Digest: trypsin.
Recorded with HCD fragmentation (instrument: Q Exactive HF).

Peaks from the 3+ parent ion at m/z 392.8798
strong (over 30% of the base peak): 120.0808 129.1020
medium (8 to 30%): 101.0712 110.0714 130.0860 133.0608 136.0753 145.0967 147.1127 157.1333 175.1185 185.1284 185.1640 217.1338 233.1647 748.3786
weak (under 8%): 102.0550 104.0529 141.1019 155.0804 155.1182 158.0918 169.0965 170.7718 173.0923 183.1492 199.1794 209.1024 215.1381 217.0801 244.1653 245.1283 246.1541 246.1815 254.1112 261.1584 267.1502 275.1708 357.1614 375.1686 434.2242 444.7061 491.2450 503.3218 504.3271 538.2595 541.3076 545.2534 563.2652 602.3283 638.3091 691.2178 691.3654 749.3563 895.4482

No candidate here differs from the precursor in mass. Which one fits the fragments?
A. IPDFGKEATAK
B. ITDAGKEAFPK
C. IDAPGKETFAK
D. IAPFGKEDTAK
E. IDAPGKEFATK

IAPFGKEDTAK, labeled D. Number of matched b and y ions: 1 for A, 3 for B, 1 for C, 7 for D and 1 for E.

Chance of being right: 0.99
Matched peaks: 120.0808 (imm. F); 129.1020 (y1-H2O); 147.1127 (y1); 157.1333 (a2); 130.0860 (y1-NH3); 217.1338 (PF-CO internal); 185.1284 (b2); 145.0967 (TA-CO internal); 748.3786 (y7); 141.1019 (AP-CO internal); 895.4482 (y8); 102.0550 (imm. E); 245.1283 (PF internal); 169.0965 (AP internal); 563.2652 (y5); 434.2242 (y4); 173.0923 (TA internal); 545.2534 (y5-H2O); 155.0804 (TA-H2O internal); 217.0801 (DT internal); 209.1024 (y4-NH3++); 691.3654 (y6)